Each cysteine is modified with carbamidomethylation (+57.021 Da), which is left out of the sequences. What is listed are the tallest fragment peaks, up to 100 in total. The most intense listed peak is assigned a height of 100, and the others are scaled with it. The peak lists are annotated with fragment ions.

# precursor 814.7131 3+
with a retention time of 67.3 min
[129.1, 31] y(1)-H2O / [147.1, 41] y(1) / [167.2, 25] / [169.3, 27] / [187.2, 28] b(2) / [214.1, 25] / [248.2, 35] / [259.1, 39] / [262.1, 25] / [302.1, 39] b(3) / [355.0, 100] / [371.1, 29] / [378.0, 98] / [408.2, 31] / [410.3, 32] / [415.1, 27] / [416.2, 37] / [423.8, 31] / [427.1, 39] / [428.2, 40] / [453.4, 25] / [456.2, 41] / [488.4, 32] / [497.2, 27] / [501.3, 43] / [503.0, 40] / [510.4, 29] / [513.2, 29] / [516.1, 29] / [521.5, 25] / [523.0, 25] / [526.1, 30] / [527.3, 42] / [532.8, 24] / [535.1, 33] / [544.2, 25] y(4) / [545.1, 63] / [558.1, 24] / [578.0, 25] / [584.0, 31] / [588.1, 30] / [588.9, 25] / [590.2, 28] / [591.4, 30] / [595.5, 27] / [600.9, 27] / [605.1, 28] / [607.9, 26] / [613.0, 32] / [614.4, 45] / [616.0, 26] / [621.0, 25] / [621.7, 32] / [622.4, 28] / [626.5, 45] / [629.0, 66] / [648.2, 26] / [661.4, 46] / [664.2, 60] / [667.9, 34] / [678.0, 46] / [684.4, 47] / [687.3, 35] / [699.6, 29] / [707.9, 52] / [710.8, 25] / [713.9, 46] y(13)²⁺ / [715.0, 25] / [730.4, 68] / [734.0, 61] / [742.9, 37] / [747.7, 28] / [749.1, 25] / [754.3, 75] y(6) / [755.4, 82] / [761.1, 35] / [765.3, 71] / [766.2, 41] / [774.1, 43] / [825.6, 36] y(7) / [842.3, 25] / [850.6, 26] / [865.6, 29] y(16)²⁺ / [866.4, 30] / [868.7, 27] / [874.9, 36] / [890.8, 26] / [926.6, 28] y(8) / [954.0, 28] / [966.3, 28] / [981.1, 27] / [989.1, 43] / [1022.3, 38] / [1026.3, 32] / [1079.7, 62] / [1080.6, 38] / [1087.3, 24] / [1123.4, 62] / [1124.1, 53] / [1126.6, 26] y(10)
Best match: VSDDS[Phospho]ESESGDKEATAPLIQRK [tentative, 55%] or VSDDSES[Phospho]ESGDKEATAPLIQRK [doubtful, 20%] or VSDDSESES[Phospho]GDKEATAPLIQRK [doubtful, 15%] or VS[Phospho]DDSESESGDKEATAPLIQRK [doubtful, 5%]
Taxon: Saccharomyces cerevisiae
Precursor neutral mass: 2441.117 Da

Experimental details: In terms of species, the sample is from Saccharomyces cerevisiae. The proteins were cleaved with trypsin. The measurements were made on Orbitrap Fusion Lumos. Fragment masses are of low resolution, good to about 0.5 m/z.